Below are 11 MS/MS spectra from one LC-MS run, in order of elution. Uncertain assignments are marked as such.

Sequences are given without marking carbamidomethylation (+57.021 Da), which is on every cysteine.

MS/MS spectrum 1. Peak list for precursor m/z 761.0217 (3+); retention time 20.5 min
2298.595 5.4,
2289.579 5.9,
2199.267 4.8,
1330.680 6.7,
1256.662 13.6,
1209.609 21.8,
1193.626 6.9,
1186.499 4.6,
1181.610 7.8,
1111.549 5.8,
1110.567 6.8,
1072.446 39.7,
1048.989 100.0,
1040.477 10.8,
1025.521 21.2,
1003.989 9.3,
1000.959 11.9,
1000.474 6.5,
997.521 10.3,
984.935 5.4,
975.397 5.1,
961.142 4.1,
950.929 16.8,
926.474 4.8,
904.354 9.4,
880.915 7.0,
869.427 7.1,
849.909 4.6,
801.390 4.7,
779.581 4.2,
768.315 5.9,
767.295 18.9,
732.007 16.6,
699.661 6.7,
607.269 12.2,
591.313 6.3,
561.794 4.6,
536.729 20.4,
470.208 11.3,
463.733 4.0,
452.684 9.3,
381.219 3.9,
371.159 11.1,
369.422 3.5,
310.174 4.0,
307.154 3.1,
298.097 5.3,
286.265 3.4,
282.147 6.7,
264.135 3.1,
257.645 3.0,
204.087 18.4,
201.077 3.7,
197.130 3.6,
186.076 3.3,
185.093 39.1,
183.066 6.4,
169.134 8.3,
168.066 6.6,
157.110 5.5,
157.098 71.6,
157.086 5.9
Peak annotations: 157.098 is a2 | 169.134 is internal PV-CO | 185.093 is b2 | 197.130 is internal PV | 264.135 is b3-H2O | 282.147 is b3 | 298.097 is internal HC | 310.174 is y2 | 381.219 is b4 | 452.684 is y6++ | 470.208 is y3 | 536.729 is y8++ | 607.269 is y4 | 699.661 is y18+++ | 732.007 is y19+++ | 767.295 is y5 | 904.354 is y6 | 950.929 is y16++ | 975.397 is y7 | 1000.474 is y17++ | 1040.477 is y18-NH3++ | 1048.989 is y18++ | 1072.446 is y8 | 1181.610 is a12 | 1209.609 is b12
Proposed peptides:
1. SPPVCAGRVEGVPAHCHCYK: 99%
Mods: only the fixed ones; Matched intensity: 65%; Residues whose order the peaks leave open: C5-V12, Y19-K20

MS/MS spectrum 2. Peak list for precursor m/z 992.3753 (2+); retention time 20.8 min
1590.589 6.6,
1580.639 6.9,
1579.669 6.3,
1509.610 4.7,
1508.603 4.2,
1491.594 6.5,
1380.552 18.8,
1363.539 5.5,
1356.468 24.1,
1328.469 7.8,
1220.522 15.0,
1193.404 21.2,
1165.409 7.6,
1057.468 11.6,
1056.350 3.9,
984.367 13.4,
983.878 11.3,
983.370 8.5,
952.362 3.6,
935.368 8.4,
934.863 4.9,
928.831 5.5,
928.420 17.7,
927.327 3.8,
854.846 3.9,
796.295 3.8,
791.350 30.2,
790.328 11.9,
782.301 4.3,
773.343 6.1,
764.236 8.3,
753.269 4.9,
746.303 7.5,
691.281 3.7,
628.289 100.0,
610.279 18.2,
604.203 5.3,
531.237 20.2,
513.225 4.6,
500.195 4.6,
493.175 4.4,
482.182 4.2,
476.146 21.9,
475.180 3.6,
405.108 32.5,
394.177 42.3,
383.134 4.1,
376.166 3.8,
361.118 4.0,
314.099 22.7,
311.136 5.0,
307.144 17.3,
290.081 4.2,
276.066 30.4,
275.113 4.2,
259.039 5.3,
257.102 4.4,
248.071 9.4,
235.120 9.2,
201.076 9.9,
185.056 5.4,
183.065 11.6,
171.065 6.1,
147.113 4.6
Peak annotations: 147.113 is y1 | 235.120 is internal PH | 248.071 is a2 | 276.066 is b2 | 290.081 is internal CE | 307.144 is y2 | 361.118 is internal CEA | 376.166 is y3-H2O | 394.177 is y3 | 405.108 is b3 | 476.146 is b4 | 482.182 is internal PHSC | 513.225 is y4-H2O | 531.237 is y4 | 604.203 is b5 | 610.279 is y5-H2O | 628.289 is y5 | 746.303 is y11-NH3++ | 764.236 is b6 | 773.343 is y6-H2O | 790.328 is y12++ | 791.350 is y6 | 854.846 is y13++ | 928.420 is y7 | 934.863 is y14++ | 935.368 is y14++ isotope | 983.370 is precursor-H2O++ | 983.878 is precursor-H2O++ isotope | 1056.350 is b8 | 1165.409 is a9 | 1193.404 is b9 | 1220.522 is y9 | 1328.469 is a10 | 1356.468 is b10 | 1380.552 is y10 | 1491.594 is y11-NH3 | 1508.603 is y11 | 1509.610 is y11 isotope | 1590.589 is b12
Proposed peptides:
1. DCEAQCYEHYPHSCK: 99%
Mods: only the fixed ones; Matched intensity: 78%; Residues whose order the peaks leave open: Y7-E8

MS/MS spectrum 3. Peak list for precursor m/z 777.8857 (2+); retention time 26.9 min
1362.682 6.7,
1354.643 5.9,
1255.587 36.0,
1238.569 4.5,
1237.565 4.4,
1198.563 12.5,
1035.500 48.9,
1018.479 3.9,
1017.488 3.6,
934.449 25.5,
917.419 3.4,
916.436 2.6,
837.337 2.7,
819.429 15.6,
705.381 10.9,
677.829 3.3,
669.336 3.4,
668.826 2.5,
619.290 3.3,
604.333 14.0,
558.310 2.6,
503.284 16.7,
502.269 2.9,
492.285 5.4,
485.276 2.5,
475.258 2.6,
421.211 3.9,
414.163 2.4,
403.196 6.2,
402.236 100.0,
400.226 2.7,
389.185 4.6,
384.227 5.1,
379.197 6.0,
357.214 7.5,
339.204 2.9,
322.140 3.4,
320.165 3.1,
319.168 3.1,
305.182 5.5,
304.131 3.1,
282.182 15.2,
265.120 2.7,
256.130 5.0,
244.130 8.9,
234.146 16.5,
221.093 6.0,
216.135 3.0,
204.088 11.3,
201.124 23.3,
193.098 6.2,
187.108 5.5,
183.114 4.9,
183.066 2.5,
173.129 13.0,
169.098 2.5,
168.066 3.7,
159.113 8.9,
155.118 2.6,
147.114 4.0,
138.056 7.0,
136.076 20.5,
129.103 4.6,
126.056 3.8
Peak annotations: 129.103 is y1-H2O | 136.076 is Imm-Y | 147.114 is y1 | 159.113 is internal SV-CO | 169.098 is internal PA | 173.129 is a2 | 183.114 is b2-H2O | 187.108 is internal SV | 193.098 is internal GY-CO | 201.124 is b2 | 216.135 is y2-H2O | 221.093 is internal GY | 234.146 is y2 | 244.130 is internal SVG | 256.130 is internal PAS | 265.120 is internal YT | 282.182 is b3-H2O | 304.131 is internal GYT-H2O | 305.182 is y3 | 322.140 is internal GYT | 339.204 is b4-H2O | 357.214 is b4 | 384.227 is y4-H2O | 402.236 is y4 | 421.211 is internal VGYT | 485.276 is y5-H2O | 502.269 is b5-H2O | 503.284 is y5 | 604.333 is y6 | 619.290 is y12-H2O++ | 668.826 is y13-H2O++ | 677.829 is y13++ | 705.381 is y7 | 819.429 is y8 | 916.436 is y9-H2O | 917.419 is y9-NH3 | 934.449 is y9 | 1017.488 is y10-H2O | 1018.479 is y10-NH3 | 1035.500 is y10 | 1198.563 is y11 | 1237.565 is y12-H2O | 1238.569 is y12-NH3 | 1255.587 is y12 | 1354.643 is y13
Proposed peptides:
1. LSVGYTDNTTTPASK: 99%
Mods: none; Matched intensity: 86%; Residues whose order the peaks leave open: L1-S2

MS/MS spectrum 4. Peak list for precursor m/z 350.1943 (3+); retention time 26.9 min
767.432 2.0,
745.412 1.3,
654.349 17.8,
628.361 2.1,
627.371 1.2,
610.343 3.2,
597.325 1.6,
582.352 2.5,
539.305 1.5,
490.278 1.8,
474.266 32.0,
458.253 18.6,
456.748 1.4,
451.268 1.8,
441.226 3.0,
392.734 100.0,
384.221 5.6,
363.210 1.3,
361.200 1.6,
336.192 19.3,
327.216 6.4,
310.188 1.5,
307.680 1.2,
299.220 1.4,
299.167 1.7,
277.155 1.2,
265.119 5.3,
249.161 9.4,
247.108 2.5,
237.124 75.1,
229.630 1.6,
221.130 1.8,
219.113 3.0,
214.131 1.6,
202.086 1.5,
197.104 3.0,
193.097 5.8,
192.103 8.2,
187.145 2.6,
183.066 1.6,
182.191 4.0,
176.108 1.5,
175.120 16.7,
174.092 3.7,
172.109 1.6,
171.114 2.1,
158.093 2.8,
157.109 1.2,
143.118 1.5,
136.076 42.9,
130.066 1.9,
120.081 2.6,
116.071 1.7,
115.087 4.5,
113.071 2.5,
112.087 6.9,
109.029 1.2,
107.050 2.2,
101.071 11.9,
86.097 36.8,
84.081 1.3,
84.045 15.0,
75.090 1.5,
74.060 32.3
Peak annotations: 74.060 is a1 | 86.097 is Imm-L/I | 112.087 is Imm-R-NH3 | 136.076 is Imm-Y | 143.118 is internal LG-CO | 157.109 is y1-H2O | 158.093 is y1-NH3 | 171.114 is internal LG | 175.120 is y1 | 214.131 is internal GR | 229.630 is y3++ | 237.124 is a2 | 247.108 is b2-H2O | 249.161 is internal YL-CO | 265.119 is b2 | 277.155 is internal YL | 299.167 is y4-NH3++ | 307.680 is y4++ | 327.216 is internal LGR | 336.192 is y5++ | 361.200 is y2 | 384.221 is y6-NH3++ | 392.734 is y6++ | 441.226 is y3-NH3 | 458.253 is y3 | 474.266 is y7++ | 490.278 is internal YLGR | 597.325 is y4-NH3 | 654.349 is y5-NH3 | 767.432 is y6-NH3
Proposed peptides:
1. TYLGRPWR: 99%
Mods: none; Matched intensity: 81%; Residues whose order the peaks leave open: none

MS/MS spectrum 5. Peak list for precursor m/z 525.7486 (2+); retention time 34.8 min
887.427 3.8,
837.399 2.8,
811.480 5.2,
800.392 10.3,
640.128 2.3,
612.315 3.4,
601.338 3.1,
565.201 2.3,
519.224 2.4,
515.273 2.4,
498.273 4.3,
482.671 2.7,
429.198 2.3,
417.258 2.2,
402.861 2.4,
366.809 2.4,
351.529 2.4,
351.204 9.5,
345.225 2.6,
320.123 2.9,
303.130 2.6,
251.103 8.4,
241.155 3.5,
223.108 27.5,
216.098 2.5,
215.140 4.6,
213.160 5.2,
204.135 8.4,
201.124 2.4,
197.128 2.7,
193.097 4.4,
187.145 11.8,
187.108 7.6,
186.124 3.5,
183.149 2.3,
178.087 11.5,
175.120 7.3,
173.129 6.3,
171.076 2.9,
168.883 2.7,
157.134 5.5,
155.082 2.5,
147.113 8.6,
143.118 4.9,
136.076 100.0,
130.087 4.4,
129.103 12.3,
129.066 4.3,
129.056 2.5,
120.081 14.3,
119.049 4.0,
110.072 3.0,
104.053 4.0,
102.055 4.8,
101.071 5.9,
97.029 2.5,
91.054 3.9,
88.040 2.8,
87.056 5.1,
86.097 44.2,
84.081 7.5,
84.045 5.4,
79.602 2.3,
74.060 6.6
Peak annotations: 74.060 is Imm-T | 84.081 is Imm-K-NH3 | 87.056 is Imm-N | 120.081 is Imm-F | 129.103 is y1-H2O | 130.087 is y1-NH3 | 136.076 is Imm-Y | 147.113 is y1 | 186.124 is y2-H2O | 187.108 is y2-NH3 | 204.135 is y2 | 216.098 is internal TN | 223.108 is a2 | 251.103 is b2 | 303.130 is internal STN | 320.123 is b3-H2O | 351.204 is y3 | 498.273 is y4 | 612.315 is y5 | 800.392 is y7 | 887.427 is y8
Proposed peptides:
1. YSSTNFFGK: 99%
Mods: none; Matched intensity: 55%; Residues whose order the peaks leave open: S3-T4

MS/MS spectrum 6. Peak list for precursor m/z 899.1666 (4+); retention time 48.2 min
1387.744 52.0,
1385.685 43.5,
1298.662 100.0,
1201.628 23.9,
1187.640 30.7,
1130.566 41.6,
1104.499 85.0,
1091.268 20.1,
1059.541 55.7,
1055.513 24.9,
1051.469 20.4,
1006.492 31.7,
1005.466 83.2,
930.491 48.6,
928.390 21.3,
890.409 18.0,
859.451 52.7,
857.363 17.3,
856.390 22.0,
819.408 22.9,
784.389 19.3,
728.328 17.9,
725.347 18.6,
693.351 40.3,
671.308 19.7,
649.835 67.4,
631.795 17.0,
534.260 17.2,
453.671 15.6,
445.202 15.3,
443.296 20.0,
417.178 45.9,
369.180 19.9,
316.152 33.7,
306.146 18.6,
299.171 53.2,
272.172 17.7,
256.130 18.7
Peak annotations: 256.130 is internal SPA | 306.146 is b3 | 316.152 is internal SEV | 369.180 is internal PAAE | 417.178 is b4-H2O | 443.296 is y4 | 534.260 is b5 | 649.835 is y13++ | 693.351 is y14++ | 859.451 is y8 | 930.491 is y9 | 1059.541 is y10 | 1130.566 is y11 | 1201.628 is y12 | 1298.662 is y13 | 1385.685 is y14
Proposed peptides:
1. AFSEVEATEEATEAKEEEEVSPAAEASAEEAKPK: 90%
Mods: none; Matched intensity: 50%; Residues whose order the peaks leave open: A1-S3, E4-V5, E6-V20, S27-E30, A31-K34

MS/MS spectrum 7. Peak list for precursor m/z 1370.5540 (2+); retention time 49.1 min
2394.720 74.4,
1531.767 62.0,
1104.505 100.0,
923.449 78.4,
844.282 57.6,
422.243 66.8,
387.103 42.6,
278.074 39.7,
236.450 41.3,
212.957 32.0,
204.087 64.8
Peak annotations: 422.243 is y3 | 923.449 is y7
Proposed peptides:
1. ECSADGGEGDACASSYTVCNNIFQK: 60%

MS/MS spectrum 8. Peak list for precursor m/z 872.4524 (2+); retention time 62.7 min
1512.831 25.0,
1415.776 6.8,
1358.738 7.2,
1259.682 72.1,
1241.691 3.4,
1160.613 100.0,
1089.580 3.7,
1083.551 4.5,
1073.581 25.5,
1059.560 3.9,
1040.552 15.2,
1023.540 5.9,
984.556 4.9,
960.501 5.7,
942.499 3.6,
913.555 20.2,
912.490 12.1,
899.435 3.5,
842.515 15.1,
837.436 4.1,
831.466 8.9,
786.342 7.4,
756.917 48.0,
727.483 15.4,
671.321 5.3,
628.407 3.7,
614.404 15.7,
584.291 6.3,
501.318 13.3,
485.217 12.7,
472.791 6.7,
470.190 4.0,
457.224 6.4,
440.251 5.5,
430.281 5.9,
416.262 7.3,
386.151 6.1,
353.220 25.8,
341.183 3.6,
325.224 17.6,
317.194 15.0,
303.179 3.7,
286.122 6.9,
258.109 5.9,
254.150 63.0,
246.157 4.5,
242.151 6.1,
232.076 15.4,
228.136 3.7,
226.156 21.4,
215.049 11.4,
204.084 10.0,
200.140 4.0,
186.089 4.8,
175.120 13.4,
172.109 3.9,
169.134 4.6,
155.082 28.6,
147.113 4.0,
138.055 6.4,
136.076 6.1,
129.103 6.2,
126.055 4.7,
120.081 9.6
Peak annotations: 155.082 is internal PG | 175.120 is y1 | 204.084 is a2 | 232.076 is b2 | 246.157 is y2 | 254.150 is internal PGV | 317.194 is y3 | 353.220 is internal PGVV | 386.151 is b4 | 430.281 is y4 | 440.251 is internal PGVVS | 457.224 is a5 | 485.217 is b5 | 501.318 is y5 | 584.291 is b6 | 614.404 is y6 | 671.321 is b7 | 727.483 is y7 | 756.917 is y15++ | 842.515 is y8 | 913.555 is y9 | 1073.581 is y10 | 1160.613 is y11 | 1259.682 is y12 | 1358.738 is y13 | 1415.776 is y14 | 1512.831 is y15
Proposed peptides:
1. ACPGVVSCADILALAAR: 85%
Mods: only the fixed ones; Matched intensity: 71%; Residues whose order the peaks leave open: A1-C2

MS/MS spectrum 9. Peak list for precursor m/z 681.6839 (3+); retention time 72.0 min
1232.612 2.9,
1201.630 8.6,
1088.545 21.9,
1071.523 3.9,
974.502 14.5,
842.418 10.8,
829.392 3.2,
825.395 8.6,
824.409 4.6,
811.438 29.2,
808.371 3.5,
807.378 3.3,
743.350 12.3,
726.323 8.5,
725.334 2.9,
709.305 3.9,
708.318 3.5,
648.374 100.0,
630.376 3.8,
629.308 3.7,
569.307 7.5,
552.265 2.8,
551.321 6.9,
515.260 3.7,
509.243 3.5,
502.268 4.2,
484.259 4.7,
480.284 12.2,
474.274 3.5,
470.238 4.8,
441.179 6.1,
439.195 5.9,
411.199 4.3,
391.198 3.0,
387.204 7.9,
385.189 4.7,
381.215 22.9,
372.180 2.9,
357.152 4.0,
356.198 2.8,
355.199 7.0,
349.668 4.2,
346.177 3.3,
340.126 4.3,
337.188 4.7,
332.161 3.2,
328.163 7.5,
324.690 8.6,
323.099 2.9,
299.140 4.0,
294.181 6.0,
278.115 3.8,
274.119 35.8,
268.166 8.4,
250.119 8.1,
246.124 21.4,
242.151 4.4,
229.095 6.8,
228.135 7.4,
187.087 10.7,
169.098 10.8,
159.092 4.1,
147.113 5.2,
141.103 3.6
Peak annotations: 141.103 is internal PA-CO | 147.113 is y1 | 159.092 is Imm-W | 169.098 is internal PA | 228.135 is internal LN | 229.095 is internal NN | 242.151 is internal LQ | 246.124 is a2 | 250.119 is internal NY-CO | 268.166 is internal PAV | 274.119 is b2 | 278.115 is internal NY | 294.181 is y2 | 324.690 is y6++ | 328.163 is internal NNV | 332.161 is internal YPA | 355.199 is internal PAVS | 357.152 is internal QNN | 381.215 is y3 | 387.204 is b3 | 391.198 is internal LNY | 441.179 is internal NYY | 470.238 is internal LQNN | 480.284 is y4 | 502.268 is internal PAVSF | 515.260 is b4 | 551.321 is y5 | 629.308 is b5 | 648.374 is y6 | 725.334 is b6-H2O | 726.323 is b6-NH3 | 743.350 is b6 | 811.438 is y7 | 824.409 is b7-H2O | 825.395 is b7-NH3 | 842.418 is b7 | 974.502 is y8 | 1071.523 is y9-NH3 | 1088.545 is y9 | 1201.630 is y10 | 1232.612 is b10
Proposed peptides:
1. SWLQNNVLNYYPAVSFK: 99%
Mods: none; Matched intensity: 82%; Residues whose order the peaks leave open: S1-W2

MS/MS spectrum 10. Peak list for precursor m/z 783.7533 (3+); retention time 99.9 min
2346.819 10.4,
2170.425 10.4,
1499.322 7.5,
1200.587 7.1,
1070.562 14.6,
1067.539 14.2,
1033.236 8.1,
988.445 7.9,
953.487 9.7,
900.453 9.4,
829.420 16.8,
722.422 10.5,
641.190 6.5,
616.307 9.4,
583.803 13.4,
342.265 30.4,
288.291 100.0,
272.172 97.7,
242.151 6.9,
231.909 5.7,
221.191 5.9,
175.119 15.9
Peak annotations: 175.119 is y1 | 242.151 is internal LQ | 272.172 is y2 | 616.307 is y6 | 722.422 is b7 | 829.420 is y8 | 900.453 is y9 | 953.487 is b9 | 1067.539 is b10 | 1070.562 is y11
Proposed peptides:
1. NPLQLGVCANVLGLANVTAGDPR: 90%
Mods: only the fixed ones; Matched intensity: 49%; Residues whose order the peaks leave open: N1-V7, C8-A9, V11-L12, G13-L14, N16-V17, T18-D21

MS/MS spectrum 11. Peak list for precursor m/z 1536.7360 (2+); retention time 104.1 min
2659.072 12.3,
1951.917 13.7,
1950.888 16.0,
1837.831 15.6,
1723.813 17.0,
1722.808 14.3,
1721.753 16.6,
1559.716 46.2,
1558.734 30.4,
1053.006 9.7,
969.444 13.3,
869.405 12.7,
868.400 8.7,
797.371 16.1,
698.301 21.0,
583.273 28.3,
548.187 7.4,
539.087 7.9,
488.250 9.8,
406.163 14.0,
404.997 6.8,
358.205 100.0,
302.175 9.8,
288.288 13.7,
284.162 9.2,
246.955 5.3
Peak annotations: 284.162 is b3-H2O | 302.175 is b3 | 406.163 is internal FEE | 583.273 is y5 | 698.301 is y6 | 797.371 is y7 | 868.400 is y8 | 1558.734 is y14
Proposed peptides:
1. STLLGFEEFVLDYPSEYITAVDGTYDK: 90%
Mods: none; Matched intensity: 29%; Residues whose order the peaks leave open: S1-L3, L4-Y13, P14-T19, G23-K27

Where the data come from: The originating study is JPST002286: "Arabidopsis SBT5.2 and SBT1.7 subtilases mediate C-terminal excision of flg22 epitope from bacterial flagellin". Recorded for this sample: organism: Arabidopsis thaliana; strain: Columbia; material: submerged culture medium; genotype: wild type; medium: B5 liquid medium with 1% sucrose; extract: Lys-C/trypsin digest. The peptides come from proteins digested with trypsin. The mass spectrometer used was Q Exactive, with HCD as the fragmentation method.